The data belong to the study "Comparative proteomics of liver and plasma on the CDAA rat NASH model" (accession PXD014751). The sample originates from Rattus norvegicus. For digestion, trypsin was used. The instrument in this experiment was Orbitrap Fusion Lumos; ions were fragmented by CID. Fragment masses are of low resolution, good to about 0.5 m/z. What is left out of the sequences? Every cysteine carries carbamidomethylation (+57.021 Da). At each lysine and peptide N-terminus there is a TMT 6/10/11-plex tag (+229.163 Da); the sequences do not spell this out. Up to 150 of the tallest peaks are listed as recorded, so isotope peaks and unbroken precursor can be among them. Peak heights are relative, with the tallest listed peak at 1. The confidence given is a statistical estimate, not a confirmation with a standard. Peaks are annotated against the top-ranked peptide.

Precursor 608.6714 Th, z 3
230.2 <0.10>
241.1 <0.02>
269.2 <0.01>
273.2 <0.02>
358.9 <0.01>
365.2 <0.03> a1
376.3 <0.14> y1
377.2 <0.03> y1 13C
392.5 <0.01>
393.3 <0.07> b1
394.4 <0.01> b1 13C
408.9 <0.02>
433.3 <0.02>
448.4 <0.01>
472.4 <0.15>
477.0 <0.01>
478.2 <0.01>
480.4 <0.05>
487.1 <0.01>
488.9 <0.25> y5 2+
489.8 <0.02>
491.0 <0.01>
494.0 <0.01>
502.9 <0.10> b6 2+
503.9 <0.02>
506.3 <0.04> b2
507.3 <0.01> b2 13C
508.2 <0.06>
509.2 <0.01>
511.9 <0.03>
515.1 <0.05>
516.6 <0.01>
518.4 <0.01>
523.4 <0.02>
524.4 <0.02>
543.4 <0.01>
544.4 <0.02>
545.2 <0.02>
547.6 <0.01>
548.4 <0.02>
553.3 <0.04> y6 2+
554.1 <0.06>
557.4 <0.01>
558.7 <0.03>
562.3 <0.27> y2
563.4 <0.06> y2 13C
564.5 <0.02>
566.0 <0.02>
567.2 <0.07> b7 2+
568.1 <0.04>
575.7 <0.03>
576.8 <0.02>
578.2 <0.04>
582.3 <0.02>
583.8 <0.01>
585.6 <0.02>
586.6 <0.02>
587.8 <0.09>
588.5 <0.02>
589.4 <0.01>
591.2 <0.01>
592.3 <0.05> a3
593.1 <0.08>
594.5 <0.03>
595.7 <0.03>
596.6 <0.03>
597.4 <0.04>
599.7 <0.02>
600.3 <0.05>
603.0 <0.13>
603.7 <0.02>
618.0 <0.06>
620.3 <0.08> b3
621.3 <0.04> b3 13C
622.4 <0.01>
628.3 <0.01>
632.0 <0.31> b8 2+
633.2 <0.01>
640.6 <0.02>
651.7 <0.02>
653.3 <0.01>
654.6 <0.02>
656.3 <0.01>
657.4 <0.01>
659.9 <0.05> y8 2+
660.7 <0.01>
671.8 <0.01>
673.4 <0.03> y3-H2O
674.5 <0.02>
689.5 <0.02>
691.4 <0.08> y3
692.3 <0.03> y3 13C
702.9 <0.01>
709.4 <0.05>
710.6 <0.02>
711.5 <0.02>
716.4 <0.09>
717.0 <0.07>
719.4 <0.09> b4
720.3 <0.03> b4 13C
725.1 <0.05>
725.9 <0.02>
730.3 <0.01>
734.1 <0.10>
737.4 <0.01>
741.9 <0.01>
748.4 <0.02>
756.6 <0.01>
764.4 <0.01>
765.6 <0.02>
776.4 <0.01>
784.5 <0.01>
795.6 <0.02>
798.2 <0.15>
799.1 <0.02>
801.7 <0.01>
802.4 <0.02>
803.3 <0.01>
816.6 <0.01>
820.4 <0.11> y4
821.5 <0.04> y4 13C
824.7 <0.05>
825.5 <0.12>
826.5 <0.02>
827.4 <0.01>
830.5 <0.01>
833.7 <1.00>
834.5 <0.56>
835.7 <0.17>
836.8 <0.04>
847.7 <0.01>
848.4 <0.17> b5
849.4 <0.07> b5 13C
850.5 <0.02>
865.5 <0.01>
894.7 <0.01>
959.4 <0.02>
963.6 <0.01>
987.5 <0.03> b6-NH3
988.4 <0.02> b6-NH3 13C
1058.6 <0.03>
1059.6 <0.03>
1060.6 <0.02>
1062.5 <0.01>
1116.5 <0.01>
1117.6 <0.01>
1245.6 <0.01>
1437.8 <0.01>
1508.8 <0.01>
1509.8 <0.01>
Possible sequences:
1. YINVEREEWK - very high, 99%
Mods: only the fixed ones | Mass error: -3.3 ppm | Backbone bonds with an ion: 9 of 9 | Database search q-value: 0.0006 | Observed mass: 1822.992 Da | Specificity: one end was not made by the enzyme | Order taken from the database: none